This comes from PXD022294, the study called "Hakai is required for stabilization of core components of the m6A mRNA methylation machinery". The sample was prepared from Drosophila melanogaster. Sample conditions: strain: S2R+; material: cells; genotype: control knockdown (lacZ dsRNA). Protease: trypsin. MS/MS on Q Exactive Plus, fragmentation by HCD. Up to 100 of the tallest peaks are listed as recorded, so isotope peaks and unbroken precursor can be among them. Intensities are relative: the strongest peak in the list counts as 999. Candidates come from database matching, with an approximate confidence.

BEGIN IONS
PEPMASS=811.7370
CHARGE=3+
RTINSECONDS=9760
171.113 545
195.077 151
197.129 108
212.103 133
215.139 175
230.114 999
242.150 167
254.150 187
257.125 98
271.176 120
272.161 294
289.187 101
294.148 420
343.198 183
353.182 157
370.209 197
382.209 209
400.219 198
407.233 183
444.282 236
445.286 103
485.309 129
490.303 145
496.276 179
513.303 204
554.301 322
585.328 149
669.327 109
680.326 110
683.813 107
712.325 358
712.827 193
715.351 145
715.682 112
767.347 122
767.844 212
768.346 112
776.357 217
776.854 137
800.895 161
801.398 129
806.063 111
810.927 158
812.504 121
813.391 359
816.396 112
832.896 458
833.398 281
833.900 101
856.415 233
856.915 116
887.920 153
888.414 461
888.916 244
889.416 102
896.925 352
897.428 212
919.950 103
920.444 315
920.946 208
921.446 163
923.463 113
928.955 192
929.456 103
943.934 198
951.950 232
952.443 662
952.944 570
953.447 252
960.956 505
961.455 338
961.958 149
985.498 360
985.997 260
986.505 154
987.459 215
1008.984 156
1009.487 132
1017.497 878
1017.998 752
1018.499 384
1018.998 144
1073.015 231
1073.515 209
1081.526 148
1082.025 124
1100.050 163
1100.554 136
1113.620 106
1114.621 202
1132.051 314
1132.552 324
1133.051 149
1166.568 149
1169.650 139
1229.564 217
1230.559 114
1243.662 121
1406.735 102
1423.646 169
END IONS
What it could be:
1. GITQLQQLQGHNQGNFDFLM[Oxidation]K [secure]
Mods: oxidation on M20
Elemental formula: C106H165N31O33S
Monoisotopic mass: 2432.1907 Da
Intensity explained: 82%
Bonds covered: 16 of 20
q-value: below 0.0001
Protein match: Rabconnectin-3B, isoform A (Rbcn-3B, Q9W543)
Protein's organism: Drosophila melanogaster
Residues whose order the peaks leave open: G1-I2, N12-Q13, G14-N15, M20-K21
Ions assigned: 294.148 is y2, 407.233 is y3, 554.301 is y4, 669.327 is y5, 816.396 is y6, 987.459 is y8, 1229.564 is y10, 683.813 is y11++, 1423.646 is y12, 712.325 is y12++, 776.357 is y13++, 832.896 is y14++, 896.925 is y15++, 960.956 is y16++, 1017.497 is y17++, 1081.526 is y18++, 1132.051 is y19++, 171.113 is b2, 272.161 is b3, 400.219 is b4, 513.303 is b5, 490.303 is y4-CH4SO, 923.463 is y8-CH4SO, 680.326 is y12-CH4SO++, 767.347 is y13-H2O++, 767.844 is y13-NH3++, 887.920 is y15-H2O++, 888.414 is y15-NH3++, 928.955 is y16-CH4SO++, 951.950 is y16-H2O++, 952.443 is y16-NH3++, 985.498 is y17-CH4SO++, 1008.984 is y17-NH3++, 1073.015 is y18-NH3++, 1100.050 is y19-CH4SO++, 254.150 is b3-H2O, 382.209 is b4-H2O, 496.276 is b5-NH3, 800.895 is b15-NH3++, 485.309 is a5, 806.063 is p-NH3+++, 197.129 is int(IT-H2O), 212.103 is int(TQ-H2O), 215.139 is int(IT), 230.114 is int(TQ), 242.150 is int(QL), 257.125 is int(QQ), 343.198 is int(ITQ), 370.209 is int(QLQ), 712.827 is y12++ 13C, 768.346 is y13-NH3++ 13C, 776.854 is y13++ 13C, 801.398 is b15-NH3++ 13C, 833.398 is y14++ 13C, 833.900 is y14++ 13C2, 888.916 is y15-NH3++ 13C, 889.416 is y15-NH3++ 13C2, 897.428 is y15++ 13C, 929.456 is y16-CH4SO++ 13C, 952.944 is y16-NH3++ 13C, 953.447 is y16-NH3++ 13C2, 961.455 is y16++ 13C, 961.958 is y16++ 13C2, 985.997 is y17-CH4SO++ 13C, 986.505 is y17-CH4SO++ 13C2, 1009.487 is y17-NH3++ 13C, 1017.998 is y17++ 13C, 1018.499 is y17++ 13C2, 1018.998 is y17++ 13C3, 1073.515 is y18-NH3++ 13C, 1082.025 is y18++ 13C, 1100.554 is y19-CH4SO++ 13C, 1132.552 is y19++ 13C, 1133.051 is y19++ 13C2, 1230.559 is y10 13C